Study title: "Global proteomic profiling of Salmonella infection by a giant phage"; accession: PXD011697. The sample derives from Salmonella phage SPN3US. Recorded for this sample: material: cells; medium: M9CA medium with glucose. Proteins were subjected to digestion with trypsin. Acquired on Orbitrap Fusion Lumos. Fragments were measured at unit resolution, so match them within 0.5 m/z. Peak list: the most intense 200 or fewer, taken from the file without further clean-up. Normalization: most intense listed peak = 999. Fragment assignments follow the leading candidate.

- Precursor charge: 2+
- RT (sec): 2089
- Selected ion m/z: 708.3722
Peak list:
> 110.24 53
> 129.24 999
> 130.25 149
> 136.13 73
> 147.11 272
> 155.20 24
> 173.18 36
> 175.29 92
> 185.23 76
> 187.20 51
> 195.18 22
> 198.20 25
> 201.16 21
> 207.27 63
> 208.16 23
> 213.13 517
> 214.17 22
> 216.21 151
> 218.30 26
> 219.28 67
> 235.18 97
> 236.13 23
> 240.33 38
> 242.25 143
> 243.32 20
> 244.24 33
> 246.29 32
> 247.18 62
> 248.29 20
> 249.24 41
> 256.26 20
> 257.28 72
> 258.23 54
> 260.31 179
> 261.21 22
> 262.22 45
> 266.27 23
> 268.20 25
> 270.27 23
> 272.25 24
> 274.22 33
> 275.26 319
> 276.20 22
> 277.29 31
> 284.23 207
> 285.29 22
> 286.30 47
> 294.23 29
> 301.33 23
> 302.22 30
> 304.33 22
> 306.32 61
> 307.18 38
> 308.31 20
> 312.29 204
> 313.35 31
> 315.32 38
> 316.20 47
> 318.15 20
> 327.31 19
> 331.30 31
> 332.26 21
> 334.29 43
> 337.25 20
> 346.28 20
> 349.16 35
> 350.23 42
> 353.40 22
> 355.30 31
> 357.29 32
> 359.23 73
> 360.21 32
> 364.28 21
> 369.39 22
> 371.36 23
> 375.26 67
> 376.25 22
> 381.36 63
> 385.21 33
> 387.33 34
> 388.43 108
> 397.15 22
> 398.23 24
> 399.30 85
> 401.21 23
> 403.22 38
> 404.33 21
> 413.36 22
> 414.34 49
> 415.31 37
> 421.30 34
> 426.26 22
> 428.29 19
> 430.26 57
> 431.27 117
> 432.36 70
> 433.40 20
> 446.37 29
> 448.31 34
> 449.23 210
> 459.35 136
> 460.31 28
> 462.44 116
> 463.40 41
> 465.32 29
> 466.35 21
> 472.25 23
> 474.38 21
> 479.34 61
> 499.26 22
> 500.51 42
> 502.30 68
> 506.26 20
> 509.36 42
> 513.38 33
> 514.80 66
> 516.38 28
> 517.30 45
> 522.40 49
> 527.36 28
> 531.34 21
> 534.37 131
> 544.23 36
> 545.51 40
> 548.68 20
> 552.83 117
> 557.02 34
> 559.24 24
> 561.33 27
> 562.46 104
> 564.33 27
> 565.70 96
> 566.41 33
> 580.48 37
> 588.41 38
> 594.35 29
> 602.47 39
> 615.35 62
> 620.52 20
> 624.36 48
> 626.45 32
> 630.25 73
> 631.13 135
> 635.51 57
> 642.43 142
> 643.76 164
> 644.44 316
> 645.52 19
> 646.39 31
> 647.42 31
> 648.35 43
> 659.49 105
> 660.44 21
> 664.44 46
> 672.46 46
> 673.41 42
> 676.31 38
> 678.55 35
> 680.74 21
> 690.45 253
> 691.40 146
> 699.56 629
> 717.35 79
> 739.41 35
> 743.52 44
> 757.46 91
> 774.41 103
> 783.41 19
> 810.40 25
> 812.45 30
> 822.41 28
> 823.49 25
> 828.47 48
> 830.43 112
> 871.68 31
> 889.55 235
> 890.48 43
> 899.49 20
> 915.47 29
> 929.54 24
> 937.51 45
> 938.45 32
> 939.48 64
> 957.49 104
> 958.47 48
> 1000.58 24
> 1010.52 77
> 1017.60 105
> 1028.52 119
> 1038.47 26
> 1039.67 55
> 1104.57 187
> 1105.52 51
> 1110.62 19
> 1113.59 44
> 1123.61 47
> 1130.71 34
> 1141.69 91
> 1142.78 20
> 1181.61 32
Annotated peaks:
ion	m/z
y1	147.11
y2	275.26
y3	388.43
y4	459.35
y5	588.41
y6	659.49
y7	774.41
y8	889.55
y9	1017.60
y10	1104.57
y10++	552.83
y12++	631.13
b2	213.13
b3	312.29
b4	399.30
b5	527.36
b8	828.47
b9	957.49
b10	1028.52
b11	1141.69
y1-H2O	129.24
y2-H2O	257.28
b2-H2O	195.18
b3-H2O	294.23
b6-H2O	624.36
b7-H2O	739.41
b8-H2O	810.40
b9-H2O	939.48
b10-H2O	1010.52
b11-H2O	1123.61
a3	284.23
b6 or y6-NH3	642.43
b7 or y7-NH3	757.46
prec-H2O++	699.56
y4 isotope	460.31
y6 isotope	660.44
y8 isotope	890.48
b9 isotope	958.47
y10 isotope	1105.52
b11 isotope	1142.78
Sequence: (+26.02)-EGVSKDDAEALKK
Chance of being right: 80%
Lower-ranked matches: n/a